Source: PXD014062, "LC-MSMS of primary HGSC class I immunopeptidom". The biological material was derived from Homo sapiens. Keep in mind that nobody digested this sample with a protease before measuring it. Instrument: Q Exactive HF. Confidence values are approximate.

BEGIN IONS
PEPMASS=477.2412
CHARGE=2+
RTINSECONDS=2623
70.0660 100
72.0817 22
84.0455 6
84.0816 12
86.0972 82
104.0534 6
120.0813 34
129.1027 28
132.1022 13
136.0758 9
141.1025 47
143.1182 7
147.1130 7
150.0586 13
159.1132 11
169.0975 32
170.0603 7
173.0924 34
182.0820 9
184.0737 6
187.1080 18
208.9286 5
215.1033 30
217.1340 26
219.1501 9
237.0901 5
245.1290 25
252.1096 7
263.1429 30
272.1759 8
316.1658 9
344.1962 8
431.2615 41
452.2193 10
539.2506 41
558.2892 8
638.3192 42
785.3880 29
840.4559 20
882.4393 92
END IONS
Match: APFVSKSSM
Estimated probability: 0.99
Precursor mass error: -1.0 ppm
Matched intensity: 61%
Bonds covered: 7 of 8
Taxon: Homo sapiens
Precursor neutral mass: 952.468 Da
Identified fragments:
| m/z | ion |
|---|---|
| 70.0660 | Imm-P |
| 882.4393 | y8 |
| 141.1025 | a2 |
| 638.3192 | y6 |
| 539.2506 | y5 |
| 120.0813 | Imm-F |
| 169.0975 | b2 |
| 785.3880 | y7 |
| 217.1340 | internal-PF-CO |
| 245.1290 | internal-PF |
| 72.0817 | Imm-V |
| 187.1080 | internal-VS |
| 150.0586 | y1 |
| 84.0816 | Imm-K-NH3 |
| 159.1132 | internal-VS-CO |
| 452.2193 | y4 |
| 316.1658 | b3 |
| 344.1962 | internal-PFV |
| 104.0534 | Imm-M |
| 237.0901 | y2 |